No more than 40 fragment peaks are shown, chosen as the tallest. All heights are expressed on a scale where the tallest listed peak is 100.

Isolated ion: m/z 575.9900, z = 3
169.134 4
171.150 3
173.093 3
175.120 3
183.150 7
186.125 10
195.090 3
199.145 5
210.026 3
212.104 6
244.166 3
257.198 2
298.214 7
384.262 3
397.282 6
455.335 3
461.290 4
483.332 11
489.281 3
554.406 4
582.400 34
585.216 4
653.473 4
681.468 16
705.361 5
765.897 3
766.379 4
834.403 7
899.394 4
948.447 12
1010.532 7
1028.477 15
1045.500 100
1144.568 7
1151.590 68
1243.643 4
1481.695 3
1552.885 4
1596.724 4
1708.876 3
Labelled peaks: 461.290 (y3 +WKK), 705.361 (y5 +ED), 834.403 (y6 +E), 948.447 (y7 +N), 1045.500 (y8 +P), 1144.568 (y9 +V), 1243.643 (y10 +V), 186.125 (b1 +[Carbamidomethyl]-K), 384.262 (b3 +VV), 483.332 (b4 +V), 582.400 (b5 +V), 681.468 (b6 +V), 1028.477 (y8-NH3), 257.198 (a2), 455.335 (a4), 554.406 (a5), 653.473 (a6), 171.150 (int(VV-CO)), 199.145 (int(VV)), 212.104 (int(PN)), 298.214 (int(VVV)), 397.282 (int(VVVV)), 585.216 (int(PNEED))
Peptide candidates:
1. [Carbamidomethyl]-KVVVVVPNEEDWKK, probability 0.55
2. K[Carbamidomethyl]VVVVVPNEEDWKK, probability 0.35
These differ only in where the modification sits.
From protein: Heterogeneous nuclear ribonucleoprotein U-like protein 2 (HNRNPUL2, Q1KMD3)
Position in protein: 558-571
Taxon: Homo sapiens
Precursor neutral mass: 1724.948 Da

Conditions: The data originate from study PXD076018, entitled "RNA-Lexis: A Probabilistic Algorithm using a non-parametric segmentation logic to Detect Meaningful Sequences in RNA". Sampled organism(s): Homo sapiens. Peptides were generated by digestion with trypsin. The instrument used was Orbitrap Exploris 480. These are deconvoluted peaks, so an ion of higher charge, the precursor included, can appear at its 1+ m/z.